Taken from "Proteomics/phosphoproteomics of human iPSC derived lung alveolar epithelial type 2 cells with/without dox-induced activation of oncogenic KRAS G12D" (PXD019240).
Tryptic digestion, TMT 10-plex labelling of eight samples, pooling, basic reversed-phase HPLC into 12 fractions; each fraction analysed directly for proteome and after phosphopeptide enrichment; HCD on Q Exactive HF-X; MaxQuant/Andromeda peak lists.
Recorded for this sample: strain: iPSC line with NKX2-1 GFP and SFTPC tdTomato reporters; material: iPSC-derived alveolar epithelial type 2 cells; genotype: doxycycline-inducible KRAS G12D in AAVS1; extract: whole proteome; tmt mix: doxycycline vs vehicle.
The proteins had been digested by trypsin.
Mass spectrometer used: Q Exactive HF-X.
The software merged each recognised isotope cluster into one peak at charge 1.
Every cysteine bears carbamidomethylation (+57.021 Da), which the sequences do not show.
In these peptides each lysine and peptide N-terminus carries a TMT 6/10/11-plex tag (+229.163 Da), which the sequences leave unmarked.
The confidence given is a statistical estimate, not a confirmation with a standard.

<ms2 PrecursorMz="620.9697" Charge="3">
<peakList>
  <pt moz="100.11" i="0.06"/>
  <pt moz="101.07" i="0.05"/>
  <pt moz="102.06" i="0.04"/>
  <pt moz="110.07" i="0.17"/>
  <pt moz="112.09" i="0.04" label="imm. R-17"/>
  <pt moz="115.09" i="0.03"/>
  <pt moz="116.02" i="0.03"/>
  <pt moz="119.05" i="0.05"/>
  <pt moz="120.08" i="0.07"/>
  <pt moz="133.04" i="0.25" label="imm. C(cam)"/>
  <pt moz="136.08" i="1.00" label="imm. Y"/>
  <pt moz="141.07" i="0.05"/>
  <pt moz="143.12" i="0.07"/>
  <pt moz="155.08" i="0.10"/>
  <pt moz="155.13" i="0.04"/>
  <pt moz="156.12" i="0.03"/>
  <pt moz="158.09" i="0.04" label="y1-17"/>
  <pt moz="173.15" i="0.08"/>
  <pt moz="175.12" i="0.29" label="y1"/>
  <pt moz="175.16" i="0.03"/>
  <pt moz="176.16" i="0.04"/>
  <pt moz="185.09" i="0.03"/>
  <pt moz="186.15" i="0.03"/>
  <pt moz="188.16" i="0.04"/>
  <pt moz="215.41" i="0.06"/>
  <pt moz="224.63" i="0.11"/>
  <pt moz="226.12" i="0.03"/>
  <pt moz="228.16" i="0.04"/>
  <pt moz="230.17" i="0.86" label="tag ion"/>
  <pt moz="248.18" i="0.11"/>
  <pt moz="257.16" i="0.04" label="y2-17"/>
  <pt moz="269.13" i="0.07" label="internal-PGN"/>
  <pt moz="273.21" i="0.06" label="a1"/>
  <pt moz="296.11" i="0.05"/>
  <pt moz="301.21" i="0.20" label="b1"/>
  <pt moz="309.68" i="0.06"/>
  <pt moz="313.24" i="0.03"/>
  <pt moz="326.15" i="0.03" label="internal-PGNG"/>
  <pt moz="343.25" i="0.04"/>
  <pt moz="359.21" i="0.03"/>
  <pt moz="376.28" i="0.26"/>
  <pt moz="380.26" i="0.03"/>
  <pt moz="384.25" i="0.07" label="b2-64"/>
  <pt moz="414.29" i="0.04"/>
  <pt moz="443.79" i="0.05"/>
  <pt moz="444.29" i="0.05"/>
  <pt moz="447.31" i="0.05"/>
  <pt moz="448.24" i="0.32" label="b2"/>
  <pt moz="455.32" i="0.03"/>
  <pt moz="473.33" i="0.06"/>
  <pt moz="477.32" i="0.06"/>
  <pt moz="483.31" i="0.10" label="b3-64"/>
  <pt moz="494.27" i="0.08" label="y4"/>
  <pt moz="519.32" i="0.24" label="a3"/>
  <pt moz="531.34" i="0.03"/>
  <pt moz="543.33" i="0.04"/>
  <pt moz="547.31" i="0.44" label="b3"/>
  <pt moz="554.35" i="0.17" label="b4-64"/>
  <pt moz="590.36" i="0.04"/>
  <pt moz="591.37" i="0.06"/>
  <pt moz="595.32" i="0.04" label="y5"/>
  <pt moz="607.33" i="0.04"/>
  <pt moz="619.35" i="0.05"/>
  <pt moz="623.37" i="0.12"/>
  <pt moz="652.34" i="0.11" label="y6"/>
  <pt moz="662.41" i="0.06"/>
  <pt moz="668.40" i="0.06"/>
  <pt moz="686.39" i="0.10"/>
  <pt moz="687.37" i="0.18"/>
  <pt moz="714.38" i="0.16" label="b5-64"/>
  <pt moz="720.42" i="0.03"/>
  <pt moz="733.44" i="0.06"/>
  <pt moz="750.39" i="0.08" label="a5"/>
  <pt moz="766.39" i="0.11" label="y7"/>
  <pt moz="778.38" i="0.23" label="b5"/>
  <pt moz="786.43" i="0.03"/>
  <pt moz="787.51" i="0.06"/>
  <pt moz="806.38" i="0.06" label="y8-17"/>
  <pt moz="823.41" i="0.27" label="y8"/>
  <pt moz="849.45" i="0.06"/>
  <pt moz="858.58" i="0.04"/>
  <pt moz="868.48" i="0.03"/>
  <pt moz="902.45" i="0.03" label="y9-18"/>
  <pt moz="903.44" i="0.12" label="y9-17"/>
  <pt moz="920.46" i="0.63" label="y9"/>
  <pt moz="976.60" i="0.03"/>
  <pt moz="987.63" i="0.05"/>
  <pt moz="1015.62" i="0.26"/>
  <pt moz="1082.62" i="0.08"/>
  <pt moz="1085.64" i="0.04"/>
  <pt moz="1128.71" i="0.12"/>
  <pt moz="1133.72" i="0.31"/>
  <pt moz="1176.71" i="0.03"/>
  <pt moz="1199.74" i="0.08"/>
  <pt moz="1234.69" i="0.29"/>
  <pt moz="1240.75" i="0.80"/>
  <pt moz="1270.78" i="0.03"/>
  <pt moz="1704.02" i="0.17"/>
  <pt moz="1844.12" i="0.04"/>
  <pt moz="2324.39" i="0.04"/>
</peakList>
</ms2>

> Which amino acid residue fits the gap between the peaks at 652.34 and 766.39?
Gap: 114.05 | Match: asparagine (N) | Residue mass: 114.04

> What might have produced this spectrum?
AM(ox)VACYPGNGTGYVR (prob. 99%)

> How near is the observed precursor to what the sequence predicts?
The mass error is +0.6 ppm, as the calculated m/z is 620.9693.

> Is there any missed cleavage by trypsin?
The peptide contains none.

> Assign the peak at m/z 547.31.
Assignment for m/z 547.31: b3, i.e. the first 3 residues (AMV), charge 1+.

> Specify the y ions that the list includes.
y1, y4, y5, y6, y7, y8 and y9.